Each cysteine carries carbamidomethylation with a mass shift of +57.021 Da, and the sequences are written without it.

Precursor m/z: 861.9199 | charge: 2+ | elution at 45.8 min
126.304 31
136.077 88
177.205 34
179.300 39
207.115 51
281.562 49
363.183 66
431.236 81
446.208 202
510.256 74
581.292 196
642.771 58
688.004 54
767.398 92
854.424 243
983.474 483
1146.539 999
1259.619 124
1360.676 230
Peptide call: AYQTLYESSVAFGMR (prob. 0.99)
Mods: none; Calculated mass: 1721.8083 Da; Error: +9.8 ppm; Explained intensity: 89%; Bonds covered: 9 of 14; Residues whose order the peaks leave open: A1-Q3, S9-V10, G13-R15
Marked peaks: immonium Y (136.077), a2 (207.115), y3 (363.183), b4-H2O (446.208), y4 (510.256), y5 (581.292), y7 (767.398), y8 (854.424), y9 (983.474), y10 (1146.539), y11 (1259.619), y12 (1360.676)

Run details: Species: Homo sapiens. Fragmentation method: HCD.